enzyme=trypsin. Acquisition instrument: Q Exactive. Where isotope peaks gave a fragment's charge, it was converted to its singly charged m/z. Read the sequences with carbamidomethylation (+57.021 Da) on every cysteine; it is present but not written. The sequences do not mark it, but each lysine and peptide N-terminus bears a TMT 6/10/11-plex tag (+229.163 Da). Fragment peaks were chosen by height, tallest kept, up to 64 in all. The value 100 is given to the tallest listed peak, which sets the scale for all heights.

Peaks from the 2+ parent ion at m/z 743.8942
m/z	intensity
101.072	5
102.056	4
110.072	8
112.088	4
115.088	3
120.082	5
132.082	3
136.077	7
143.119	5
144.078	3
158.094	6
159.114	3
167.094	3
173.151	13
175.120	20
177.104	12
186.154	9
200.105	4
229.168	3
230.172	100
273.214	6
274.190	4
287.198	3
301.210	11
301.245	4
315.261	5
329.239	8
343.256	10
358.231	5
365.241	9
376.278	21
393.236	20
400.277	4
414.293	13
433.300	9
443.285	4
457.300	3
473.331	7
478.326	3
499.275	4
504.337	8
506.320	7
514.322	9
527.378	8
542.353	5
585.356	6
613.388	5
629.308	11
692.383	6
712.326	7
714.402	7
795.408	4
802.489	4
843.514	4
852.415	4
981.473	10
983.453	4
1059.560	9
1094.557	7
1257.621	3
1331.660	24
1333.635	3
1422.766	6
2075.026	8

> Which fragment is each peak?
230.172 is intact tag, 376.278 is y1, 393.236 is b1, 981.473 is y7, 365.241 is a1, 433.300 is y2, 504.337 is y3, 506.320 is b2, 1094.557 is y8, 136.077 is Y immonium, 692.383 is b4, 102.056 is E immonium, 795.408 is y5, 983.453 is b6, 852.415 is b5, 478.326 is a2

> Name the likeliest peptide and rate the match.
YIGECMAGK
Match confidence: secure, 99%

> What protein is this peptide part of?
Fructose-1,6-bisphosphatase class 1 3 (fbp3, P19912), residues 232 to 240.

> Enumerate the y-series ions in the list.
y1, y2, y3, y5, y7 and y8.